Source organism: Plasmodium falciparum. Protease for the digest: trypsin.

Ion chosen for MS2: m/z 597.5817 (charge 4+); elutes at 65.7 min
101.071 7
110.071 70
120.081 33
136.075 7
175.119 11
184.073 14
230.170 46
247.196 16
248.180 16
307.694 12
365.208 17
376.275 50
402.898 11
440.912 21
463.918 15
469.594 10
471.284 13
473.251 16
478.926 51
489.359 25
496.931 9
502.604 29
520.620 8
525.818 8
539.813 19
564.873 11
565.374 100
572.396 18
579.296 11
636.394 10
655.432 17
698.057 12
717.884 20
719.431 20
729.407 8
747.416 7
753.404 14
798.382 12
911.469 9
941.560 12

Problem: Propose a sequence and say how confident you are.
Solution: (tmt)-RLDDIVHQNNAVM(ox)M(ox)LK(tmt)
ID confidence: 99%
Also possible: none

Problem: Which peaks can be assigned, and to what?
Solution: 110.071 [imm(H)], 478.926 [b10+++], 376.275 [y1], 230.170 [whole tag], 502.604 [b11+++], 489.359 [y2], 440.912 [b9+++], 719.431 [y4-CH4SO], 717.884 [b10++], 539.813 [b7++], 572.396 [y3-CH4SO], 365.208 [b4++], 753.404 [b11++], 471.284 [b6++], 941.560 [b6], 307.694 [b3++], 402.898 [b8+++], 636.394 [y3], 729.407 [b4], 101.071 [imm(Q)]

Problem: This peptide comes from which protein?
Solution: Replication factor C subunit 2 (rfc2, Q9GR07), residues 14 to 29.

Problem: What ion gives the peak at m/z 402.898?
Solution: Peak at m/z 402.898, assigned b8+++: the first 8 residues (RLDDIVHQ), charge 3+.